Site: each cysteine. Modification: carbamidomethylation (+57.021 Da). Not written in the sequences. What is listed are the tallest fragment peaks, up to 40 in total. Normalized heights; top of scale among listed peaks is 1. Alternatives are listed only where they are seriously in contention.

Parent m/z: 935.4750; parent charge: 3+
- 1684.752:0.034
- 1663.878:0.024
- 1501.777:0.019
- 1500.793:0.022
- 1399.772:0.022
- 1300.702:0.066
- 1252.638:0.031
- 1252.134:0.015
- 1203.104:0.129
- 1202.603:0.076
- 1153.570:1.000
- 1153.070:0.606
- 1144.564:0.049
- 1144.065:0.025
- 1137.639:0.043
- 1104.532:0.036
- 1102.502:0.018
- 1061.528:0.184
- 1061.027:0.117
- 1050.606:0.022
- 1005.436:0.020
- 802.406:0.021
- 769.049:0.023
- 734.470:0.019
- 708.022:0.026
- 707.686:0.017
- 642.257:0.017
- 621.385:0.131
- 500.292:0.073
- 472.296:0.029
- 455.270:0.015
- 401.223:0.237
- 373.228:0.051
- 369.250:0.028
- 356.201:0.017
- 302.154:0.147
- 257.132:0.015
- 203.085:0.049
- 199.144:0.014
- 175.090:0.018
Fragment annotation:
ion	m/z
y5	621.385
y6 +I	734.470
y9 +STQ	1050.606
y10 +S	1137.639
y11 +Y	1300.702
y12 +V	1399.772
y14 +YT	1663.878
y19++	1061.027
y21++ +PS	1153.070
y22++ +V	1202.603
y23++ +V	1252.134
b2 +AM	203.085
b3 +V	302.154
b4 +V	401.223
b5 +V	500.292
y21-H2O++	1144.065
y21-NH3++	1144.564
a2	175.090
a4	373.228
a5	472.296
int. VV	199.144
y19++ isotope	1061.528
y21++ isotope	1153.570
y22++ isotope	1203.104
y23++ isotope	1252.638
First choice: AMVVVPSPMGGDYTVYSSTQIPHVLR (confidence 99%)
Mods: none
Chemical formula: C125H198N32O37S2
Calculated monoisotopic mass: 2803.4037 Da
Intensity explained: 91%
Cleavages seen: 12 of 25
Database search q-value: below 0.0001

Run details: Taxon: Ferrimicrobium acidiphilum DSM 19497. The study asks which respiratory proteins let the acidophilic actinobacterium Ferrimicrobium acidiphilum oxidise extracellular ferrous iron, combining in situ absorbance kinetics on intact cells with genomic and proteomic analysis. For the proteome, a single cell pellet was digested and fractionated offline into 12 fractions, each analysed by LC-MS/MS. Proteolysis was carried out with trypsin. Acquisition details: instrument Orbitrap Fusion, fragmentation HCD.